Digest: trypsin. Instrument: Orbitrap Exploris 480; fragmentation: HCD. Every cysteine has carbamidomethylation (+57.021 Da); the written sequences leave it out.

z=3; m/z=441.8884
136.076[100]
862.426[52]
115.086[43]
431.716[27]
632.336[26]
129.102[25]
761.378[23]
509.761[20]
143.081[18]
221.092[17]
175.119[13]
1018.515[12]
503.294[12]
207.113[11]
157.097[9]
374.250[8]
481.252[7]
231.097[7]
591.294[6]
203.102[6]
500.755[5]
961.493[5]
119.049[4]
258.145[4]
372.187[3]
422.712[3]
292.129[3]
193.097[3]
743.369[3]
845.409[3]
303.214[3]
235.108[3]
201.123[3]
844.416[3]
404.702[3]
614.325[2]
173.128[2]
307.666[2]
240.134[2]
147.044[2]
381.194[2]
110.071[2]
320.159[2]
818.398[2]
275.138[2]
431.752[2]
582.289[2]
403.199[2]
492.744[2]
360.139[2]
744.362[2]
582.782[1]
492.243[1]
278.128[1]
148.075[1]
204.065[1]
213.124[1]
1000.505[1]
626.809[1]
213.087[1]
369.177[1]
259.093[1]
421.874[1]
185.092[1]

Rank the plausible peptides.
AAYGVTEEEAKR
Assignment confidence: 0.99

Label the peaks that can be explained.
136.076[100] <immonium Y>
862.426[52] <y7>
115.086[43] <a2>
431.716[27] <y7²⁺>
632.336[26] <y5>
129.102[25] <int(GV-CO)>
761.378[23] <y6>
509.761[20] <y9²⁺>
143.081[18] <b2>
221.092[17] <int(YG)>
175.119[13] <y1>
1018.515[12] <y9>
503.294[12] <y4>
207.113[11] <int(AY-CO)>
157.097[9] <int(GV)>
374.250[8] <y3>
481.252[7] <y8²⁺>
231.097[7] <int(TE)>
591.294[6] <y10²⁺>
203.102[6] <int(TE-CO)>
500.755[5] <y9-H2O²⁺>
961.493[5] <y8>
119.049[4] <?>
258.145[4] <int(GVT)>
372.187[3] <y6-H2O²⁺>
422.712[3] <y7-H2O²⁺>
292.129[3] <int(AYG)>
193.097[3] <int(YG-CO)>
743.369[3] <y6-H2O>
845.409[3] <?>
303.214[3] <y2>
235.108[3] <int(AY)>
201.123[3] <int(VT)>
844.416[3] <y7-H2O>
404.702[3] <?>
614.325[2] <y5-H2O>
173.128[2] <int(VT-CO)>
307.666[2] <y5-H2O²⁺>
240.134[2] <int(GVT-H2O)>
147.044[2] <?>
381.194[2] <y6²⁺>
110.071[2] <?>
320.159[2] <int(YGV)>
818.398[2] <?>
275.138[2] <?>
431.752[2] <?>
582.289[2] <y10-H2O²⁺>
403.199[2] <?>
492.744[2] <?>
360.139[2] <int(TEE)>
744.362[2] <?>
582.782[1] <y10-NH3²⁺>
492.243[1] <?>
278.128[1] <?>
148.075[1] <?>
204.065[1] <?>
213.124[1] <?>
1000.505[1] <y9-H2O>
626.809[1] <y11²⁺>
213.087[1] <int(TE-H2O)>
369.177[1] <?>
259.093[1] <int(EE)>
421.874[1] <?>
185.092[1] <?>

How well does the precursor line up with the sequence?
That is an error of -2.5 ppm, since the calculated m/z is 441.8895.

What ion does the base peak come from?
You are looking at immonium Y at m/z 136.076, which corresponds to the immonium ion of tyrosine.